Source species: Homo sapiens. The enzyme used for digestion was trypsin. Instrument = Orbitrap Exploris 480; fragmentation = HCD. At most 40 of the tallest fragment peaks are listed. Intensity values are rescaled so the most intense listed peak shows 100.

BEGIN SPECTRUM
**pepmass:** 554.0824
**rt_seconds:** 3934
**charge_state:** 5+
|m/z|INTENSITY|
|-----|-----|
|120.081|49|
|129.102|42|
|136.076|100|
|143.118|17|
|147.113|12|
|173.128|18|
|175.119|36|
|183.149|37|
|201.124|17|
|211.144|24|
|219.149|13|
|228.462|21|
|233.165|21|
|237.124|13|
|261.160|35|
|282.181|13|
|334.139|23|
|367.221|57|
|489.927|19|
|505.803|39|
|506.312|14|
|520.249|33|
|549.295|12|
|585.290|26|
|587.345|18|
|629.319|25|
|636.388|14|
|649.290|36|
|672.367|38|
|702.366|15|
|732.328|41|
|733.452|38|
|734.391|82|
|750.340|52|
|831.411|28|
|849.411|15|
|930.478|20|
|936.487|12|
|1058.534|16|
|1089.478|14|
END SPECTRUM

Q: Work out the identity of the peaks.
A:
- 175.12: y1 +R
- 587.35: y4 +FHK
- 702.37: y5 +D
- 831.41: y6 +E
- 930.48: y7 +V
- 1058.53: y8 +Q
- 629.32: y10^2 +AQ
- 734.39: y12^2 +PL
- 489.93: y12^3
- 520.25: b4
- 649.29: b5 +E
- 750.34: b6 +T
- 849.41: b7 +V
- 585.29: y9-17^2
- 732.33: b6-18
- 173.13: int TV-28
- 183.15: int PL-28
- 201.12: int TV
- 211.14: int PL
- 282.18: int PLA
- 120.08: Imm-F
- 136.08: Imm-Y

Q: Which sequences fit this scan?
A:
1) RTFDETVSTYVPLAQQVEDFHKR (confidence 0.99)

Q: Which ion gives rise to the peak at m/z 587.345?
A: Peak at m/z 587.345, assigned y4: the last 4 residues (FHKR), charge 1+.

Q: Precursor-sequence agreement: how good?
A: The m/z calculates to 554.0827, so the error is -0.6 ppm.

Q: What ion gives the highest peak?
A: m/z 136.076: Imm-Y, the immonium ion of tyrosine.